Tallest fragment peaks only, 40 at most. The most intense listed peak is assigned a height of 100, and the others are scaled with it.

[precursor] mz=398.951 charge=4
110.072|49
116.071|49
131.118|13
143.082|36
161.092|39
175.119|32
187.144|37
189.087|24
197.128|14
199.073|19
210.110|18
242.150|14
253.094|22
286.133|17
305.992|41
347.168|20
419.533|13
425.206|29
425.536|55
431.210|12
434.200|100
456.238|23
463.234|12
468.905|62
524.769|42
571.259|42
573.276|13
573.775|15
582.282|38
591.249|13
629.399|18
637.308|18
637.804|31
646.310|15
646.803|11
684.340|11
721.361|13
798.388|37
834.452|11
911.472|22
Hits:
#1 STLQDHLNIHSGDR (high)
Chemical formula: C65H105N23O24
Share of listed intensity explained: 63%
Cleavages seen: 11 of 13
Observed mass: 1591.775 Da
Residues whose order the peaks leave open: S1-T2, G12-D13
Ion assignments: {"175.119": "y1", "347.168": "y3", "434.200": "y4", "571.259": "y5", "286.133": "y5^2+", "684.340": "y6", "798.388": "y7", "911.472": "y8", "456.238": "y8^2+", "524.769": "y9^2+", "582.282": "y10^2+", "646.310": "y11^2+", "431.210": "y11^3+", "468.905": "y12^3+", "189.087": "b2", "573.276": "y10-H2O^2+", "573.775": "y10-NH3^2+", "637.308": "y11-H2O^2+", "637.804": "y11-NH3^2+", "161.092": "a2", "242.150": "internal LQ", "253.094": "internal DH", "110.072": "imm. H"}

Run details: Species sampled: Homo sapiens. Proteolysis was carried out with trypsin. Which fragmentation method? HCD.